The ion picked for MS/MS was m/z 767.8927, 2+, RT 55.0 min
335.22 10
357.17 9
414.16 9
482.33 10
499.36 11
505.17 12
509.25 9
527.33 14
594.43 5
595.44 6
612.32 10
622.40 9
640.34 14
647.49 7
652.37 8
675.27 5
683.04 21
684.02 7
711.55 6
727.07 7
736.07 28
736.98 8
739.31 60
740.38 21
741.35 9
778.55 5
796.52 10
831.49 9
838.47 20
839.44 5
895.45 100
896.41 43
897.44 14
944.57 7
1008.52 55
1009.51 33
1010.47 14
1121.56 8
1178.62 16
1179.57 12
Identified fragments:
mz,ion
335.22,y2 +C(cam)R
652.37,y5 +M(ox)AV
739.31,y6 +S
838.47,y7 +V
895.45,y8 +G
1008.52,y9 +L
1121.56,y10 +I
1178.62,y11 +G
647.49,y12^2 +N(deam)
683.04,y13^2 +A
711.55,y14^2 +G
357.17,b4
414.16,b5 +G
527.33,b6 +I
640.34,b7 +L
796.52,b9 +GV
509.25,b6-H2O
622.40,b7-H2O
778.55,b9-H2O
499.36,a6
505.17,y4 or y9^2
740.38,y6 M+1
839.44,y7 M+1
896.41,y8 M+1
1009.51,y9 M+1
1179.57,y11 M+1
Putative peptide: IGAN(deam)GILGVSM(ox)AVC(cam)R
Estimated confidence: firm, 98%
Mods: deamidation on N4, oxidation on M11 and carbamidomethylation on C14
Molecular formula: C63H111N19O21S2
Calculated mass: 1533.7643 Da
Precursor error: +4.2 ppm
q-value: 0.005
Precursor neutral mass: 1533.771 Da
Stretches of unproven order: M11-V13, C14-R15

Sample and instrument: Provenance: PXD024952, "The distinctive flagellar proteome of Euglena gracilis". Sample origin: Euglena gracilis. Proteins were digested with trypsin. Tandem mass spectra were obtained on LTQ Orbitrap Velos by means of CID fragmentation. MS2 resolution: low (0.5 m/z tolerance).